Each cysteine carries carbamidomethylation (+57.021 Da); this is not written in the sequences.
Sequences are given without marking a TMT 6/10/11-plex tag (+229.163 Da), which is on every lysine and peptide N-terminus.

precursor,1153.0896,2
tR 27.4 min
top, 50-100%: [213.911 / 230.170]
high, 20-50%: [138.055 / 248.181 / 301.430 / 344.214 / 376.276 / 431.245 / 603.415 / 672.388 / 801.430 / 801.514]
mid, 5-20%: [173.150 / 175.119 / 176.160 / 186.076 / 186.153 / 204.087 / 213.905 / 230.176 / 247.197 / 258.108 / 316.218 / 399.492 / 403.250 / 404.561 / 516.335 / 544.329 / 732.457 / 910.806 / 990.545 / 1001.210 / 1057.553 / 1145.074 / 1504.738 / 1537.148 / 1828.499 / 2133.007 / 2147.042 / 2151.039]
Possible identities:
#1 NSLQEQQEEEEEARK (99%)
Chemical formula: C89[13C]8H159N25[15N]2O37; Error: +2.0 ppm; Share of listed intensity explained: 46%; Protein match: Myosin-10 (Myh10, Q61879); Observed mass: 2304.165 Da; Stretches of unproven order: A13-R14
Identified fragments: {"230.17": "cleaved tag", "316.22": "a1", "344.21": "b1", "376.28": "y1", "403.25": "a2", "431.25": "b2", "516.34": "a3", "544.33": "b3", "603.42": "y3", "672.39": "b4", "732.46": "y4", "801.43": "b5", "990.55": "y6", "1057.55": "b7", "1504.74": "y10"}

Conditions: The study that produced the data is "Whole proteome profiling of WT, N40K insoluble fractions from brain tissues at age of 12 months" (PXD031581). The sample under study is from Mus musculus. Recorded for this sample: run type: fraction series; material: hippocampus; time: 12 months of age; extract: RIPA-insoluble fraction (8 M urea, 2% SDS); tmt mix: wild type and N40K transgenic; fraction: 15. Proteolytic enzyme: trypsin. Fragmentation by HCD; spectra measured on Q Exactive HF.